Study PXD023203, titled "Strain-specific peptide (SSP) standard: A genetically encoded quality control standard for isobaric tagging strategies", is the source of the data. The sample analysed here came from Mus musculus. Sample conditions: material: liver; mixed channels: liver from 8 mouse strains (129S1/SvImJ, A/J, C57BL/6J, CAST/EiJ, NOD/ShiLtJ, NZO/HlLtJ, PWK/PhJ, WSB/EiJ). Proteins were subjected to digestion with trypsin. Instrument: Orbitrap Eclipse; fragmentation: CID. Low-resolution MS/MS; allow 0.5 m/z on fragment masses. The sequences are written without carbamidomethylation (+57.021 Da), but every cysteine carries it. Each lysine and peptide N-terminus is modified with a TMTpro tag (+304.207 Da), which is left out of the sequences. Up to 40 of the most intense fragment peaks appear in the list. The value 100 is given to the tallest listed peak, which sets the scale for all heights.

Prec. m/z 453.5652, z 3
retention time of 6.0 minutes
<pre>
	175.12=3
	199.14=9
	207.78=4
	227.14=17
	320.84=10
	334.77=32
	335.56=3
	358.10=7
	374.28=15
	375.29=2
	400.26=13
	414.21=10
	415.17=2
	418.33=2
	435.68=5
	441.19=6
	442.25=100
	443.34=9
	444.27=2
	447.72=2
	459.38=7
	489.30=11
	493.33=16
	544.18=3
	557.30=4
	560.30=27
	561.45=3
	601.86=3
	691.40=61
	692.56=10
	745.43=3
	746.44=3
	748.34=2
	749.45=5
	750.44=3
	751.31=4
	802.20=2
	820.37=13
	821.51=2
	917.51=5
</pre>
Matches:
#1 HPEMADQAR (confident)
Modifications: only the fixed ones
Chemical formula: C50[13C]7H92N16[15N]2O18S
Mass error: +0.3 ppm
Explained intensity: 78%
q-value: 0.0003
Measured neutral mass: 1357.674 Da
Fragment matches:
mz,ion
175.12,y1
334.77,b3²⁺
374.28,y3
375.29,y3+i
400.26,b4²⁺
414.21,a1
442.25,b1
443.34,b1+i
459.38,y8²⁺
489.30,y4
493.33,b6²⁺
557.30,b7²⁺
560.30,y5
561.45,y5+i
691.40,y6
692.56,y6+i
820.37,y7
821.51,y7+i
917.51,y8